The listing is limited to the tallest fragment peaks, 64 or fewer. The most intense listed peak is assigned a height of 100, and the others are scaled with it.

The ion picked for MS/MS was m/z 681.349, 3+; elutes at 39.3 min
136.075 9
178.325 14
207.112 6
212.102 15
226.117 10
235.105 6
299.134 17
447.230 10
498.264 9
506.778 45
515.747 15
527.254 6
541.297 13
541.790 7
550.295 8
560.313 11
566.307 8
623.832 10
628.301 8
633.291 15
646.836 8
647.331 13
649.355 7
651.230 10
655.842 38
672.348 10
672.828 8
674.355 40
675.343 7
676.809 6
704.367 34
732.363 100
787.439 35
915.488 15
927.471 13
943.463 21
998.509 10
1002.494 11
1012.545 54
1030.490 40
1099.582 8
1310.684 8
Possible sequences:
1. TRSGSGSVPNSPQININASR | 0.90
Chemical formula: C82H140N30O31; Backbone bonds with an ion: 9 of 19; Observed mass: 2041.025 Da
What each peak is:
ion	m/z
PN internal	212.102
PQ internal	226.117
PNS internal	299.134
y4	447.230
y9-NH3 2+	498.264
y9 2+	506.778
b11 2+	515.747
y10-H2O 2+	541.297
y10 2+	550.295
y5	560.313
b13 2+	628.301
b7	633.291
y12-H2O 2+	646.836
y12-NH3 2+	647.331
y12 2+	655.842
y6	674.355
p-H2O 3+	675.343
a8	704.367
b8	732.363
y7	787.439
y8	915.488
b10	943.463
a11	1002.494
y9	1012.545
b11	1030.490
y10	1099.582
y12	1310.684

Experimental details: Species in the dataset: Yarrowia lipolytica and Rhodotorula toruloides. Conditions of this sample: strain: IFO0880; material: cells; method: label-free data-dependent acquisition, Orbitrap Fusion Lumos. The protease here was trypsin. MS2 fragmentation method: HCD.